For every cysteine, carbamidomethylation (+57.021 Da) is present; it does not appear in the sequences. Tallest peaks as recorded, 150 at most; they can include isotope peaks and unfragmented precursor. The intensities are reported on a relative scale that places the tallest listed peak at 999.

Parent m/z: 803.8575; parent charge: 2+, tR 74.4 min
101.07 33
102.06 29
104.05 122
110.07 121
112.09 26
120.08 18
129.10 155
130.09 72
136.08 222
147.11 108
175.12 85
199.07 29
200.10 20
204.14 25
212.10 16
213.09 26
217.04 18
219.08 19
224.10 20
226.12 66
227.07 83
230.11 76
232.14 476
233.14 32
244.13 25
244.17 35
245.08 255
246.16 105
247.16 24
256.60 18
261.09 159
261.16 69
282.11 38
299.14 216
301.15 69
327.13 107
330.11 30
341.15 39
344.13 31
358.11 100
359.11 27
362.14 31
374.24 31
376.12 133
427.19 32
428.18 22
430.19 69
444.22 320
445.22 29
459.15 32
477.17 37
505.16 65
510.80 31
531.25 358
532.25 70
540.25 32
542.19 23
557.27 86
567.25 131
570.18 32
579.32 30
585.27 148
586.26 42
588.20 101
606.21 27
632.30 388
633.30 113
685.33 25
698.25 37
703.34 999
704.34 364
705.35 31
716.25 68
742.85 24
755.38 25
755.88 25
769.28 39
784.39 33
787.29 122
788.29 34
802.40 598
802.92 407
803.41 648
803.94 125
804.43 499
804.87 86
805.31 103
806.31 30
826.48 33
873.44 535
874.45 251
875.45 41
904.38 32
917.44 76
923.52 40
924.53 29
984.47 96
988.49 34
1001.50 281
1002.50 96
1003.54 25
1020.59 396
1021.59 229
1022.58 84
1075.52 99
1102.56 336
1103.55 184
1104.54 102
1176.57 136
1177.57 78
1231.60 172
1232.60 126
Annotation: 101.07 is immonium Q; 102.06 is a1; 104.05 is immonium M; 112.09 is immonium R-NH3; 175.12 is y1; 200.10 is internal QA; 212.10 is internal TQ-H2O; 213.09 is internal PD; 227.07 is b2-H2O; 230.11 is internal TQ; 232.14 is y2; 233.14 is y2 isotope; 245.08 is b2; 261.09 is internal ME; 301.15 is internal TQA; 344.13 is internal MET-H2O; 358.11 is b3-H2O; 359.11 is b3-H2O isotope; 362.14 is internal MET; 376.12 is b3; 427.19 is y4-NH3; 430.19 is internal ETQA; 444.22 is y4; 445.22 is y4 isotope; 477.17 is a4; 505.16 is b4; 531.25 is y5; 532.25 is y5 isotope; 588.20 is b5-H2O; 606.21 is b5; 632.30 is y6; 633.30 is y6 isotope; 685.33 is y7-H2O; 703.34 is y7; 704.34 is y7 isotope; 705.35 is y7 2nd isotope; 716.25 is b6-H2O; 784.39 is y8-H2O; 787.29 is b7-H2O; 788.29 is b7-H2O isotope; 873.44 is y9; 874.45 is y9 isotope; 875.45 is y9 2nd isotope; 904.38 is b8; 984.47 is y10-NH3; 1001.50 is y10; 1002.50 is y10 isotope; 1102.56 is y11; 1231.60 is y12; 1232.60 is y12 isotope
Call: EDMETQAVATSPDGR
Conf.: confident
Other candidates: -
Modifications: none; Formula: C63H103N19O28S; Share of listed intensity explained: 52%; Bonds covered: 11 of 14; Source protein: Serine/threonine-protein kinase WNK4 (WNK4, Q96J92); Organism: Homo sapiens; Observed mass: 1605.700 Da; Residues the ladder does not order: E1-D2, A7-V8, P12-D13

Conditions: This sample is of Homo sapiens origin. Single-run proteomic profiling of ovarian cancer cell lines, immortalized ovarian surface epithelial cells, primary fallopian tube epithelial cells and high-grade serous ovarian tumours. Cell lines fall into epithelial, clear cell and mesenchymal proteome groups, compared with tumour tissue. Recorded for this sample: material: cell line; strain: IOSE7576. Cleaved with trypsin. Tandem mass spectra were obtained by HCD.